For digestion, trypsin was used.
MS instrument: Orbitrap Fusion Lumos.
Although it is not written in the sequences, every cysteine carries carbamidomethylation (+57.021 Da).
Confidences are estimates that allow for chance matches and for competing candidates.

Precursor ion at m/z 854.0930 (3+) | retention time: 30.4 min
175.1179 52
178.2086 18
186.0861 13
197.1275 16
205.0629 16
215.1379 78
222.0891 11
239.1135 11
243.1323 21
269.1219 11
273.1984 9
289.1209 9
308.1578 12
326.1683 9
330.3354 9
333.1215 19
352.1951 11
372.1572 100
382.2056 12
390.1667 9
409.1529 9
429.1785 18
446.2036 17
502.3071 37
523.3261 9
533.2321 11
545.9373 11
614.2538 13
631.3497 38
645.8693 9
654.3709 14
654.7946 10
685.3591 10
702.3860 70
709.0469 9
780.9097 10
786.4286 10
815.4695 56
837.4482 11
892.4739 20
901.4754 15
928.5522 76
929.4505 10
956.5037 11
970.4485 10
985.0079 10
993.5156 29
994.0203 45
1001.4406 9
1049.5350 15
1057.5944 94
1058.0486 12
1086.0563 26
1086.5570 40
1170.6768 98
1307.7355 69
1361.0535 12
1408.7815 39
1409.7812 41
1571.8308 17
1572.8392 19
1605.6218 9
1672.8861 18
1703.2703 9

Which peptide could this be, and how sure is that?
EIM(ox)GQGQQTYTHLELLAEAQKR, 99%

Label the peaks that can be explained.
- y1, 175.1179
- internal-GQ, 186.0861
- internal-M(ox)G, 205.0629
- a2, 215.1379
- internal-TH, 239.1135
- b2, 243.1323
- b3-CH4SO, 326.1683
- internal-M(ox)GQ, 333.1215
- internal-THL, 352.1951
- b3-H2O, 372.1572
- b3, 390.1667
- b4-H2O, 429.1785
- internal-IM(ox)GQ, 446.2036
- y4, 502.3071
- b6-H2O, 614.2538
- y5, 631.3497
- y11++, 654.3709
- y6-NH3, 685.3591
- y6, 702.3860
- y13++, 786.4286
- y7, 815.4695
- y8, 928.5522
- y17-NH3++, 985.0079
- y17++, 993.5156
- y17++ 13C, 994.0203
- y9, 1057.5944
- y19++, 1086.0563
- y19++ 13C, 1086.5570
- y10, 1170.6768
- y11, 1307.7355
- y12, 1408.7815
- y12 13C, 1409.7812
- y13, 1571.8308
- y13 13C, 1572.8392
- y14, 1672.8861

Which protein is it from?
Uncharacterized protein (Fjoh_0752, A5FLY0), residues 194 to 215.

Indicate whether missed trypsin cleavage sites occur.
Uncut after K21; total 1.

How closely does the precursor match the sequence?
theoretical_mz=854.0990; error=-7.0 ppm.